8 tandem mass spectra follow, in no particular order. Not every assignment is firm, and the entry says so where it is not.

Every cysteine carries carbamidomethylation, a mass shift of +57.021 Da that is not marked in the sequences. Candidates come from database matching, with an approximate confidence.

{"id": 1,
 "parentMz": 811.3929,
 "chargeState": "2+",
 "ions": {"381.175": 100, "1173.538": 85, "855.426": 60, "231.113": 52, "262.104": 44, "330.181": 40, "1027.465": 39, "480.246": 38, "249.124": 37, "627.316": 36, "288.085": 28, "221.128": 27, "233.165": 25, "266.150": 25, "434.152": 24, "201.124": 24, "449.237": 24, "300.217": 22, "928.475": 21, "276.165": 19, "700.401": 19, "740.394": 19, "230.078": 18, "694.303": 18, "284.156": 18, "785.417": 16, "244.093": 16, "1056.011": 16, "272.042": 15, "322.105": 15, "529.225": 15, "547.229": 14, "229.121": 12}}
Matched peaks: 262.104 = y2 +DQ; 434.152 = y4 +DG; 547.229 = y5 +I; 694.303 = y6 +F; 1173.538 = y11; 249.124 = b2 +FT; 449.237 = b4 +VT; 928.475 = b9; 244.093 = y2-H2O; 529.225 = y5-H2O; 231.113 = b2-H2O; 330.181 = b3-H2O; 221.128 = a2; 201.124 = int(TV); 266.150 = int(PPA); 288.085 = int(DGD); 381.175 = int(PPAD); 480.246 = int(PPADV); 627.316 = int(PPADVF)
Rank 1: FTVTPPADVFIDGDQ, probability 90%
Modifications: none | Matched intensity: 68% | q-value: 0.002 | Neutral mass: 1620.771 Da | Cleavage: one end was not made by the enzyme

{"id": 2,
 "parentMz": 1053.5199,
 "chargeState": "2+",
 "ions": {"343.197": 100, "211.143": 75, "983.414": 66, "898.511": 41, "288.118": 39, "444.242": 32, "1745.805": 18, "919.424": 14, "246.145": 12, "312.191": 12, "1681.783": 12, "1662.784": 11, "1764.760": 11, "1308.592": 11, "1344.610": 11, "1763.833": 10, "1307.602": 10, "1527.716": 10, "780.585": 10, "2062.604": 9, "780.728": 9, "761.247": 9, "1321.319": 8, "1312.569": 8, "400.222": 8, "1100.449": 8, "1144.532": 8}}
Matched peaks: 246.145 = y2 +IN; 343.197 = y3 +P; 444.242 = y4 +T; 983.414 = b9; 1307.602 = b12 +PQV; 1662.784 = b16; 1763.833 = b17 +T; 919.424 = b9-CH4SO; 1144.532 = b11-CH4SO; 1745.805 = b17-H2O; 211.143 = int(PI); 312.191 = int(TPI)
Rank 1: M[Oxidation]DIIQHGGDPQVGNLATPIN, probability 70%; else MDIIQH[Oxidation]GGDPQVGNLATPIN, probability 20%
Neutral mass: 2105.025 Da

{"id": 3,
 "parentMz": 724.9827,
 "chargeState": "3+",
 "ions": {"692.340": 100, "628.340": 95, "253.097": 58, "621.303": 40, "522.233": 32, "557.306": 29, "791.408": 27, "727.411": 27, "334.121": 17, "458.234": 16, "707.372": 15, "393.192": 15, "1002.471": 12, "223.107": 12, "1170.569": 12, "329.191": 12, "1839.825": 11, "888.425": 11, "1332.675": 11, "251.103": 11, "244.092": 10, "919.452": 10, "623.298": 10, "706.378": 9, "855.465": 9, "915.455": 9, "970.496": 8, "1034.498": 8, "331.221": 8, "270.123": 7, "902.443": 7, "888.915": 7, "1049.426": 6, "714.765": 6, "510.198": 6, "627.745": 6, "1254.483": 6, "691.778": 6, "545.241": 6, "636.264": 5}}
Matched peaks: 393.192 = y3 +AM[Oxidation]R; 522.233 = y4 +E; 621.303 = y5 +V; 692.340 = y6 +A; 791.408 = y7 +V; 919.452 = y8 +Q; 1034.498 = y9 +D; 1254.483 = b11; 627.745 = b11^2; 691.778 = b12^2 +Q; 329.191 = y3-CH4SO; 458.234 = y4-CH4SO; 557.306 = y5-CH4SO; 628.340 = y6-CH4SO; 727.411 = y7-CH4SO; 855.465 = y8-CH4SO; 902.443 = y8-NH3; 970.496 = y9-CH4SO
Rank 1: WMGM[Dioxidation]GEKDTADQVAVEAM[Oxidation]R, probability 15%; else W[Dioxidation]MGMGEKDTADQVAVEAM[Oxidation]R, probability 10%; else WM[Dioxidation]GMGEKDTADQVAVEAM[Oxidation]R, probability 10%
Neutral mass: 2171.926 Da

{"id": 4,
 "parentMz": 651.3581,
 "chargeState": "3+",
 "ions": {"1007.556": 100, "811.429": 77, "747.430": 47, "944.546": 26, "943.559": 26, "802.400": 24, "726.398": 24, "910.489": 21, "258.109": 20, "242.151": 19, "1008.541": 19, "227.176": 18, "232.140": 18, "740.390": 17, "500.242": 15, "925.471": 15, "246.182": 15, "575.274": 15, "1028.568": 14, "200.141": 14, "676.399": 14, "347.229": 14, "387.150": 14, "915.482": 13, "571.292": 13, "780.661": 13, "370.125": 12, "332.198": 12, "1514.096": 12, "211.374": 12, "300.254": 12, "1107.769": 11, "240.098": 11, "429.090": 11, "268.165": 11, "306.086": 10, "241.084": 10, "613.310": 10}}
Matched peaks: 246.182 = y2 +VK; 347.229 = y3 +T; 740.390 = y6 +M[Oxidation]VF; 811.429 = y7 +A; 910.489 = y8 +V; 1007.556 = y9 +P; 227.176 = b2 +IL; 613.310 = b5 +QEE; 726.398 = b6 +L; 676.399 = y6-CH4SO; 747.430 = y7-CH4SO; 943.559 = y9-CH4SO; 268.165 = int(APV); 387.150 = int(QEE)
Rank 1: ILQEELFAPVAM[Oxidation]VFTVK at M+1, probability 99%
Modifications: oxidation on M12 | Matched intensity: 54% | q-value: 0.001 | Neutral mass: 1951.052 Da (M+1 peak)

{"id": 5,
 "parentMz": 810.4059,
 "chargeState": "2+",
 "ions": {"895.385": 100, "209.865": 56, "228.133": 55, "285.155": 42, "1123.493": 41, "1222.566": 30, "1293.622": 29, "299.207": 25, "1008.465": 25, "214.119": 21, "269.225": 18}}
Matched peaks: 895.385 = y7; 1008.465 = y8 +L; 1123.493 = y9 +D; 1222.566 = y10 +V; 1293.622 = y11 +A; 228.133 = b3 +IGG; 285.155 = int(GGVA)
Rank 1: IGGVAVDLPYGW[Oxidation]NDK, probability 35%; else IGGVAVDLP[Oxidation]YGWNDK, probability 5%
Neutral mass: 1618.797 Da

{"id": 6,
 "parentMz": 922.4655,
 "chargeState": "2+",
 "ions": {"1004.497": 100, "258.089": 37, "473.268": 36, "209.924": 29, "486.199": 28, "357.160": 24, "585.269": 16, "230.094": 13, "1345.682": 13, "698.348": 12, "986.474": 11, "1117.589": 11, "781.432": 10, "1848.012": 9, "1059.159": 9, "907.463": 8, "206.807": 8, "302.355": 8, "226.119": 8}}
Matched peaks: 473.268 = y4; 907.463 = y8; 1004.497 = y9 +P; 1117.589 = y10 +L; 1345.682 = y12 +EV; 986.474 = y9-H2O; 226.119 = int(PQ); 230.094 = int(PC-CO); 258.089 = int(PC); 486.199 = int(PCVE); 585.269 = int(PCVEV); 698.348 = int(PCVEVL)
Rank 1: AAPCVEVLPN[Deamidated]GVYPQTK, probability 85%
Modifications: deamidation on N10 | Matched intensity: 75% | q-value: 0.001 | Neutral mass: 1842.916 Da

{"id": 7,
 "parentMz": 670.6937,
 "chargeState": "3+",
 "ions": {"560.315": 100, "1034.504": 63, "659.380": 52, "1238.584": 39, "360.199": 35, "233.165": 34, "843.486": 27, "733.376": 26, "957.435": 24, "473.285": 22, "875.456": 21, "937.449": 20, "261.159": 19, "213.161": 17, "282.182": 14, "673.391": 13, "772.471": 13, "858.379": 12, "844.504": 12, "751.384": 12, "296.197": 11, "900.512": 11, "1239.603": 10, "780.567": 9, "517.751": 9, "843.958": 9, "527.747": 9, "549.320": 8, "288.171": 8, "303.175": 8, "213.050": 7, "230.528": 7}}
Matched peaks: 303.175 = y3 +AGR; 360.199 = y4 +G; 473.285 = y5 +L; 560.315 = y6 +S; 659.380 = y7 +V; 772.471 = y8 +I; 875.456 = y17^2; 261.159 = b2 +FL; 858.379 = b7; 957.435 = b8 +V; 233.165 = a2; 213.161 = int(IV); 282.182 = int(PIA)
Rank 1: FLAELM[Oxidation]DVPIAIVSLGAGR plus a sodium ion in place of a proton (+21.982 Da), site not determined, probability 90%
Neutral mass: 2009.059 Da

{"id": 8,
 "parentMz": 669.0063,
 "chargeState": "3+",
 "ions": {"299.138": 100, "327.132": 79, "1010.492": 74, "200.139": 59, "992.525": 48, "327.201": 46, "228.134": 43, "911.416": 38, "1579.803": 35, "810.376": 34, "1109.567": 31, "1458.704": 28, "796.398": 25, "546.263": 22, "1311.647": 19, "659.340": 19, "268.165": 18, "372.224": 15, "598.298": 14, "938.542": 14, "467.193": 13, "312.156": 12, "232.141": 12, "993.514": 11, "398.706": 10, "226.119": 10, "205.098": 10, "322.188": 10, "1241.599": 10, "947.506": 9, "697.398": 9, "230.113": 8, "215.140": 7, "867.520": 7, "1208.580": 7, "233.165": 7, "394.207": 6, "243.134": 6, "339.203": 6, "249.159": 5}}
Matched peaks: none made
Rank 1: no peptide assigned
Neutral mass: 2003.997 Da

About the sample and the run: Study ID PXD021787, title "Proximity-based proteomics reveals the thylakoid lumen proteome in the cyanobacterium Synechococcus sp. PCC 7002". The study covers Synechococcus sp. and Picosynechococcus sp. PCC 7002. APEX2 proximity labelling was used to map the thylakoid lumen proteome of the cyanobacterium Synechococcus sp. PCC 7002. Biotinylated proteins from cells expressing lumen-targeted PsbU-APEX2 were compared with those from cells expressing cytoplasmic GFP-APEX2 (two independent samples each) by label-free proteomics. In vivo biotin-phenol/H2O2 labelling, bead-beating lysis in RIPA buffer, streptavidin bead enrichment, on-bead trypsin digestion, STAGE-tip desalting; nanoLC on BEH C18 with a 160 min gradient, Q Exactive HF-X top-12 DDA; MaxQuant LFQ. Proteins were subjected to digestion with trypsin. The peptides were measured on Q Exactive HF-X. Note that fragments of known charge are reported as if singly charged.